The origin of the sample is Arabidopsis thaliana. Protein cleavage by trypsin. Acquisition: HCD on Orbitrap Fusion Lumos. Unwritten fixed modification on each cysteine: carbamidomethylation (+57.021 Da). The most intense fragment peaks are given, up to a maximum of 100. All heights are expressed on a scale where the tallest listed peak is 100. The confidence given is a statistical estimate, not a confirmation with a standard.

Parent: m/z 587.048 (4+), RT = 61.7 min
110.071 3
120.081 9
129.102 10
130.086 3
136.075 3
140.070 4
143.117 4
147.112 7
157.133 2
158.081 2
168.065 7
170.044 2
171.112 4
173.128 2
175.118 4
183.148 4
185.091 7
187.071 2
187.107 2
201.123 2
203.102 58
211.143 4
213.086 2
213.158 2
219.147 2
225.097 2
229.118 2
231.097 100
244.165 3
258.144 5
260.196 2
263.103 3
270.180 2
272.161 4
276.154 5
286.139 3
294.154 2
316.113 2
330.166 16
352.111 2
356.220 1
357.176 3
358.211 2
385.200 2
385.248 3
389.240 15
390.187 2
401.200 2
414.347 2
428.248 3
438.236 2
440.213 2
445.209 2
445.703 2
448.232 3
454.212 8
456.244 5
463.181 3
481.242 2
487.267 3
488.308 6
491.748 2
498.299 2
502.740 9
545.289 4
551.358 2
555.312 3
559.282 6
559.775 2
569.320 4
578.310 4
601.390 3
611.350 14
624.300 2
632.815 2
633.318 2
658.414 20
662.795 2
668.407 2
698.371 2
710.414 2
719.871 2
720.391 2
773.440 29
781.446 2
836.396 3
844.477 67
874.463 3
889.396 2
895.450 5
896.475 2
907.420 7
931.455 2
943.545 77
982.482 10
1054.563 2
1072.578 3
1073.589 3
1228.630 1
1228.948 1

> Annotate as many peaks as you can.
147.11 (y1), 260.20 (y2), 551.36 (y4), 895.45 (y8), 448.23 (y8^2), 982.48 (y9), 491.75 (y9^2), 1228.63 (y11), 719.87 (y13^2), 294.15 (b3), 390.19 (b7^2), 907.42 (b8), 454.21 (b8^2), 502.74 (b9^2), 559.28 (b10^2), 632.82 (b11^2), 130.09 (y1-NH3), 889.40 (b8-H2O), 445.21 (b8-H2O^2), 445.70 (b8-NH3^2), 624.30 (b11-NH3^2), 129.10 (a2), 110.07 (Imm-H), 120.08 (Imm-F), 136.08 (Imm-Y), 633.32 (b11^2 M+1)

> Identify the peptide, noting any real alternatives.
GVHFHNSQPLFVSGGDDYKIK
Estimated probability: 0.99
Likely interfering peptide: TEVADGLVLEK, charge 2, m/z 587.32; its peaks: 231.10 (b2), 276.15 (y2), 330.17 (b3), 389.24 (y3), 401.20 (b4), 488.31 (y4), 601.39 (y5), 658.41 (y6), 773.44 (y7), 844.48 (y8), 943.55 (y9)